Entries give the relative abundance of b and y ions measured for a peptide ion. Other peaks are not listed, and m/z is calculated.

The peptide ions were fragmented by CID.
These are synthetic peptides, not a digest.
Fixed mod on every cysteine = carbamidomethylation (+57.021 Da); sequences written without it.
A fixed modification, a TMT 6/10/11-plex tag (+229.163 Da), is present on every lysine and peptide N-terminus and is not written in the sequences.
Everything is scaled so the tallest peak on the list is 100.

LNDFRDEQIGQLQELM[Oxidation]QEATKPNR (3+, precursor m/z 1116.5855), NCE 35
(386.215,12) [y3]
(458.282,12) [y6 2+]
(572.324,62) [b3]
(829.939,12) [b12 2+]
(893.968,25) [b13 2+]
(915.557,25) [y6]
(958.489,25) [b14 2+]
(990.521,50) [b6]
(1015.031,25) [b15 2+]
(1044.600,12) [y7]
(1051.067,12) [y16 2+]
(1179.618,25) [y18 2+]
(1388.716,100) [y21 2+]
(1481.771,25) [b21 2+]
(1587.319,12) [b23 2+]

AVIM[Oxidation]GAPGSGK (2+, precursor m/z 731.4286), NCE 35
(301.207,18) [b1]
(373.224,1) [y6 2+]
(376.276,4) [y1]
(400.276,32) [b2]
(401.735,2) [y7 2+]
(433.297,6) [y2]
(513.360,30) [b3]
(520.329,4) [y3]
(577.351,3) [y4]
(660.395,13) [b4]
(674.403,100) [y5]
(717.417,7) [b5]
(745.441,8) [y6]
(788.454,50) [b6]
(802.462,29) [y7]
(885.507,23) [b7]
(942.528,2) [b8]
(949.497,18) [y8]
(1029.560,3) [b9]
(1062.582,16) [y9]
(1086.582,2) [b10]
(1161.650,9) [y10]

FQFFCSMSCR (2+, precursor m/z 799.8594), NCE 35
(335.150,7) [y2]
(377.239,75) [b1]
(400.646,13) [y6 2+]
(422.182,13) [y3]
(474.180,6) [y7 2+]
(505.297,100) [b2]
(547.714,8) [y8 2+]
(553.222,16) [y4]
(611.744,9) [y9 2+]
(640.254,32) [y5]
(652.366,93) [b3]
(800.285,1) [y6]
(947.353,76) [y7]
(959.465,41) [b5]
(1046.497,45) [b6]
(1094.422,94) [y8]
(1177.537,35) [b7]
(1222.480,88) [y9]
(1264.569,39) [b8]
(1424.600,25) [b9]

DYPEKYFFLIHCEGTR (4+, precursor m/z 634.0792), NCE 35
(333.188,7) [y3]
(345.197,5) [b1]
(380.164,27) [y6 2+]
(427.213,1) [y10 3+]
(436.706,6) [y7 2+]
(462.231,8) [y4]
(481.568,1) [y11 3+]
(493.248,3) [y8 2+]
(508.260,6) [b2]
(546.310,35) [b5 2+]
(566.782,5) [y9 2+]
(600.654,8) [y12 3+]
(605.313,7) [b3]
(622.261,36) [y5]
(627.842,4) [b6 2+]
(638.018,2) [b11 3+]
(643.668,2) [y13 3+]
(676.019,3) [y14 3+]
(691.362,7) [b12 3+]
(701.376,48) [b7 2+]
(721.848,1) [y11 2+]
(730.373,8) [y15 3+]
(734.356,13) [b4]
(753.383,4) [b14 3+]
(759.320,48) [y6]
(774.911,81) [b8 2+]
(787.066,4) [b15 3+]
(831.453,100) [b9 2+]
(872.404,26) [y7]
(887.995,48) [b10 2+]
(900.477,1) [y12 2+]
(956.524,2) [b11 2+]
(985.488,4) [y8]
(1095.056,1) [y15 2+]
(1132.557,2) [y9]

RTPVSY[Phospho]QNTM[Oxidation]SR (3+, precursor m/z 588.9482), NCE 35
(175.119,5) [y1]
(193.639,5) [b1 2+]
(244.163,13) [b2 2+]
(262.151,13) [y2]
(292.690,3) [b3 2+]
(312.642,4) [y5 2+]
(342.224,64) [b4 2+]
(376.671,14) [y6 2+]
(386.271,31) [b1]
(409.186,6) [y3]
(487.319,7) [b2]
(498.186,17) [y7 2+]
(507.255,14) [b6 2+]
(510.234,20) [y4]
(541.702,46) [y8 2+]
(571.284,100) [b7 2+]
(584.372,1) [b3]
(624.277,16) [y5]
(628.305,43) [b8 2+]
(639.763,14) [y10 2+]
(678.829,11) [b9 2+]
(683.440,9) [b4]
(690.287,5) [y11 2+]
(752.336,26) [y6]
(770.472,4) [b5]
(795.863,11) [b11 2+]
(995.365,8) [y7]
(1013.502,2) [b6]
(1082.397,27) [y8]
(1141.560,1) [b7]
(1278.518,3) [y10]

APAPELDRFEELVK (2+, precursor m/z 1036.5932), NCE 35
(301.207,7) [b1]
(376.276,24) [y1]
(398.260,2) [b2]
(469.297,11) [b3]
(475.344,8) [y2]
(575.345,12) [y7 2+]
(588.428,16) [y3]
(678.361,4) [b10 2+]
(689.401,9) [y9 2+]
(695.393,11) [b5]
(717.471,20) [y4]
(742.883,12) [b11 2+]
(799.425,12) [b12 2+]
(802.448,14) [y11 2+]
(808.477,5) [b6]
(837.967,1) [y12 2+]
(846.513,5) [y5]
(848.959,21) [b13 2+]
(886.493,100) [y13 2+]
(923.504,59) [b7]
(993.582,10) [y6]
(1079.605,5) [b8]
(1149.683,70) [y7]
(1226.673,3) [b9]
(1264.710,3) [y8]
(1355.716,26) [b10]
(1377.794,14) [y9]
(1484.758,24) [b11]
(1506.837,1) [y10]
(1597.842,9) [b12]
(1603.889,16) [y11]
(1674.926,2) [y12]
(1696.911,30) [b13]
(1771.979,53) [y13]

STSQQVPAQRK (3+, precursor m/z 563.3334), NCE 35
(317.202,23) [b1]
(330.721,5) [y3 2+]
(376.276,45) [y1]
(414.766,55) [y5 2+]
(418.250,27) [b2]
(464.301,27) [y6 2+]
(505.282,55) [b3]
(528.330,23) [y7 2+]
(532.377,27) [y2]
(592.359,18) [y8 2+]
(633.341,41) [b4]
(635.875,32) [y9 2+]
(656.862,36) [b10 2+]
(660.435,5) [y3]
(686.399,27) [y10 2+]
(731.473,32) [y4]
(761.399,100) [b5]
(828.525,86) [y5]
(860.468,68) [b6]
(927.594,5) [y6]